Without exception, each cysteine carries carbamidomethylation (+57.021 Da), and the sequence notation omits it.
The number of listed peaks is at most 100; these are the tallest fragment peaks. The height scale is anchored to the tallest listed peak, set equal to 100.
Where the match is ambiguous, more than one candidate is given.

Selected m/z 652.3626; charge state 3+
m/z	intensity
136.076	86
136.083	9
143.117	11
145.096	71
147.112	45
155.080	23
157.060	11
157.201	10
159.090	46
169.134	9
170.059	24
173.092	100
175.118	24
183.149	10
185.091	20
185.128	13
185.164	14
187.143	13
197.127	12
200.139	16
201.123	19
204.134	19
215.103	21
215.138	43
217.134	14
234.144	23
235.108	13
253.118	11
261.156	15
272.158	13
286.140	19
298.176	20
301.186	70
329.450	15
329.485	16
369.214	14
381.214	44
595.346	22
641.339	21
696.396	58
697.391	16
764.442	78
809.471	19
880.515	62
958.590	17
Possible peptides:
1. TAVTTTLAGSTAALTTLFSK - strong
Modified residues: none; Formula: C86H147N21O30; Explained intensity: 49%; Bonds covered: 9 of 19; Order taken from the database: T1-A2, T4-A12, T16-L17
Fragment matches: a2 (145.096), y1 (147.112), b2-H2O (155.080), b2 (173.092), int LA (185.128), int TL-CO (187.143), int TL-H2O (197.127), int VT (201.123), int TL (215.138), y2 (234.144), int FS (235.108), b3 (272.158), y5++ (298.176), y3 (381.214), y5 (595.346), y6 (696.396), y7 (809.471), y8 (880.515)

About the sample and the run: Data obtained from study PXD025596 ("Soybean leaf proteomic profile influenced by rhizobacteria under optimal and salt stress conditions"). The sample comes from Glycine max. Conditions of this sample: material: leaf; setting: growth chamber, vermiculite; time: 28 days after planting. Peptides were generated by digestion with trypsin. MS instrument: Q Exactive HF.